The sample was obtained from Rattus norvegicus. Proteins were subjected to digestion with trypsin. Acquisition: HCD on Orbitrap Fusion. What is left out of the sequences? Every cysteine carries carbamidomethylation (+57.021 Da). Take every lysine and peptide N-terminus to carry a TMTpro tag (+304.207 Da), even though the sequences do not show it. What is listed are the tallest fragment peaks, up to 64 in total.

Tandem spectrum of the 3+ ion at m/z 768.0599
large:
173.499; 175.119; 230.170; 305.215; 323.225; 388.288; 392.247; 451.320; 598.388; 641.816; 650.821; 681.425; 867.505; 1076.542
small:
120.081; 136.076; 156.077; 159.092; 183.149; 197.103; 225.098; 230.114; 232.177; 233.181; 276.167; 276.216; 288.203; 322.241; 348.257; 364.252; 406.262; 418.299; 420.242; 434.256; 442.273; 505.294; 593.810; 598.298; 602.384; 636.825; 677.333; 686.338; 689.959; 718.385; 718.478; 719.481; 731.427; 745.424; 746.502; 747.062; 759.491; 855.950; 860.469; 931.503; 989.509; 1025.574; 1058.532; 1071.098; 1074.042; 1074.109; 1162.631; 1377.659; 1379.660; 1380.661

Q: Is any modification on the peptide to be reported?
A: Yes, the peptide is modified: oxidation on M12.

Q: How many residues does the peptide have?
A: The peptide is 14 residues long.

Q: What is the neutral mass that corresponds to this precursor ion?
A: The neutral mass is 2301.158 Da, from (m/z − 1.00728) × 3.

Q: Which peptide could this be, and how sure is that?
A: {"SPLEEESHSAWM(ox)FK": "99%"}

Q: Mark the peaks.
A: 120.081 (immonium F) | 159.092 (immonium W) | 305.215 (intact tag) | 364.252 (a1+) | 392.247 (b1+) | 451.320 (y1+) | 598.298 (b8-H2O++) | 598.388 (y2+) | 602.384 (b3+) | 641.816 (b9-H2O++) | 650.821 (b9++) | 677.333 (b10-H2O++) | 681.425 (y3-CH4SO+) | 686.338 (b10++) | 731.427 (b4+) | 745.424 (y3+) | 860.469 (b5+) | 867.505 (y4-CH4SO+) | 931.503 (y4+) | 989.509 (b6+) | 1025.574 (y6-CH4SO+) | 1058.532 (b7-H2O+) | 1076.542 (b7+) | 1162.631 (y7-CH4SO+)

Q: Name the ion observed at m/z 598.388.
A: m/z: 598.388 | Ion: y2+ | Description: the last 2 residues (FK), charge 1+

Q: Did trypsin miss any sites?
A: It has none.